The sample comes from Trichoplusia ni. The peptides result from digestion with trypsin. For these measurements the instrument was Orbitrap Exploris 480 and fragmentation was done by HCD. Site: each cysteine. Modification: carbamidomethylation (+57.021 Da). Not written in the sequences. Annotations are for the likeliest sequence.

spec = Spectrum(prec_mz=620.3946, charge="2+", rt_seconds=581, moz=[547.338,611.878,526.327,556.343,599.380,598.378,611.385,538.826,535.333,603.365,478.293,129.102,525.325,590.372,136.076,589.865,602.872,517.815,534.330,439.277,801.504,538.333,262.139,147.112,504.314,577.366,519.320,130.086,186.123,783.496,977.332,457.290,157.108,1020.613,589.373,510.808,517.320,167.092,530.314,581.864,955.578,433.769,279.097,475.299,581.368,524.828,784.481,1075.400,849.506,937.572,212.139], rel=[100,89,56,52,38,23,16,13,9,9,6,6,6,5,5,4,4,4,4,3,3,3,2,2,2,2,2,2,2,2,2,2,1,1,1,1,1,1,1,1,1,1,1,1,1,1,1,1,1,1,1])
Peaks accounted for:
ion	m/z
y1 +K	147.11
y4 +TAR	475.30
y7 +GIR	801.50
b2 +GK	186.12
b4 +PR	439.28
b8++	433.77
b9 +A	937.57
b10++ +R	547.34
y1-H2O	129.10
y1-NH3	130.09
y4-H2O	457.29
y7-H2O	783.50
y7-NH3	784.48
y9-NH3++	519.32
b5-H2O	478.29
b8-NH3	849.51
b10-H2O++	538.33
b10-NH3++	538.83
prec-H2O++	611.39
prec-NH3++	611.88
Top candidate: GKPRGIRTARK
Est. probability: 0.98
Chemical formula: C52H98N22O13
Theoretical neutral mass: 1238.7684 Da
Share of listed intensity explained: 51%
Bonds covered: 6 of 10
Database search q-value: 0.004
Organism: Trichoplusia ni
Residues whose order the peaks leave open: G1-K2, P3-R4, G5-R7